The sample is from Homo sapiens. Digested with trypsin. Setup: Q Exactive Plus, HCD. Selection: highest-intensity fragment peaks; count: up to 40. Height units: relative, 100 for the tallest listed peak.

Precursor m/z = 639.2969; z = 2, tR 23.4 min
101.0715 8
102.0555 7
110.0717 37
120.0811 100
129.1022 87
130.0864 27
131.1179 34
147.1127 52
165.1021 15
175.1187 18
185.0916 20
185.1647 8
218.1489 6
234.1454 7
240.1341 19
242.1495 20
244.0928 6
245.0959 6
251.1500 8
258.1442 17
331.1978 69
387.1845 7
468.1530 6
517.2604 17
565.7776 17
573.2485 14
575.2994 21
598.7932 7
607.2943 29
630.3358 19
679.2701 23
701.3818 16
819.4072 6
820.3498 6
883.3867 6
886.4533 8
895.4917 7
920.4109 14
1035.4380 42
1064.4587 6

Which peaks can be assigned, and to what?
147.11 y1 +K
234.15 y2 +S
331.20 y3 +P
517.26 y5 +GE
630.34 y6 +L
701.38 y7 +A
886.45 y9 +NA
565.78 y11^2 +PM(ox)
245.10 b2 +M(ox)P
129.10 y1-H2O
130.09 y1-NH3
607.29 p-CH4SO^2
242.15 int. ALG
102.06 immonium E

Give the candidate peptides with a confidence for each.
M(ox)PM(ox)NAALGEPSK
Confidence: almost certain, 99%

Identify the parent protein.
FRAS1-related extracellular matrix protein 2 (FREM2, Q5SZK8), residues 2104 to 2115.

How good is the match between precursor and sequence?
The mass error is +0.1 ppm, as the calculated m/z is 639.2969.

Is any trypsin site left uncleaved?
No site was missed.

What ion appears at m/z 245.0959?
Peak m/z 245.0959 -> b2: the first 2 residues (MP), charge 1+.